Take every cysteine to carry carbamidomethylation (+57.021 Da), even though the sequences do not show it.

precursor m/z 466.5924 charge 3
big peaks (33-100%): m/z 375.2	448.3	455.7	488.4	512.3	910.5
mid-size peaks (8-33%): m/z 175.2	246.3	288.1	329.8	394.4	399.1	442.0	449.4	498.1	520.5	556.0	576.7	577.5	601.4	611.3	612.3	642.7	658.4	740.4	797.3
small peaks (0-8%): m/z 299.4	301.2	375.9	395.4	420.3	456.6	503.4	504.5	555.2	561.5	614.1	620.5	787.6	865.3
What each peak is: 175.2 -> y1 +R | 246.3 -> y2 +A | 375.2 -> y3 +E | 488.4 -> y4 +L | 601.4 -> y5 +L | 301.2 -> y5^2+ | 658.4 -> y6 +G | 329.8 -> y6^2+ | 787.6 -> y7 +E | 394.4 -> y7^2+ | 556.0 -> y10^2+ +PLL | 620.5 -> y11^2+ +E | 288.1 -> b3 +SAE | 498.1 -> b5 +PL | 611.3 -> b6 +L | 740.4 -> b7 +E | 797.3 -> b8 +G | 399.1 -> b8^2+ | 910.5 -> b9 +L | 455.7 -> b9^2+ | 512.3 -> b10^2+ +L | 576.7 -> b11^2+ +E | 503.4 -> b10-H2O^2+
Ranked matches:
* SAEPLLEGLLEAR (99%)
PTMs: none
Formula: C61H104N16O21
Monoisotopic mass: 1396.7562 Da
Error: -0.6 ppm
Explained intensity: 78%
Bonds covered: 10 of 12
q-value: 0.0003
Neutral mass: 1396.755 Da
Residues the ladder does not order: S1-A2, P4-L5

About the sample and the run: Source species: Oryza sativa. The sample: material: undifferentiated cultured cells; extract: tryptic digest. Proteins were digested with trypsin. Instrument: LTQ Orbitrap. The fragment scans are low resolution (about ±0.5 m/z).